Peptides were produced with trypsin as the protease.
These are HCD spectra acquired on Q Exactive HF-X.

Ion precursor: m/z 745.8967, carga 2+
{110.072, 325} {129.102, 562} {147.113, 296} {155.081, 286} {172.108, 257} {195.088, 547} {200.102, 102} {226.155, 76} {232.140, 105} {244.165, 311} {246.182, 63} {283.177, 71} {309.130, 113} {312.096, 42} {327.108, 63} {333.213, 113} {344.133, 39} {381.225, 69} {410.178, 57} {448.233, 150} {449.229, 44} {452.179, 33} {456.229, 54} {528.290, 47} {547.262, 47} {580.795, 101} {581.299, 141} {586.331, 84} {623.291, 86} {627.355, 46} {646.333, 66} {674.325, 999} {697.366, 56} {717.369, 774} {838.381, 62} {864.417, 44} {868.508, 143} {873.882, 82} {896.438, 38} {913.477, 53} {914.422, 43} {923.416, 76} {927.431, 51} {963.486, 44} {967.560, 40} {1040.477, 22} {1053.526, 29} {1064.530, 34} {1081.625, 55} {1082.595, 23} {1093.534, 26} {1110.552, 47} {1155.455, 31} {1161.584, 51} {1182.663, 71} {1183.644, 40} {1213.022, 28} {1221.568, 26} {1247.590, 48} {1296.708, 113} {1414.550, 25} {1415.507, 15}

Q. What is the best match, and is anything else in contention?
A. GHNTNVGAIVFHPK, probability 99%

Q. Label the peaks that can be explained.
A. 110.072: immonium H, 129.102: y1-H2O+, 147.113: y1+, 195.088: b2+, 226.155: y2-H2O+, 244.165: y2+, 309.130: b3+, 381.225: y3+, 410.178: b4+, 528.290: y4+, 623.291: b6+, 627.355: y5+, 864.417: b9+, 868.508: y8+, 963.486: b10+, 967.560: y9+, 1081.625: y10+, 1093.534: b11-NH3+, 1110.552: b11+, 1182.663: y11+, 1296.708: y12+

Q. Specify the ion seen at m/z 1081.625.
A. Assignment for m/z 1081.625: y10+, i.e. the last 10 residues (NVGAIVFHPK), charge 1+.

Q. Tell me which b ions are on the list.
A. b2, b3, b4, b6, b9, b10 and b11.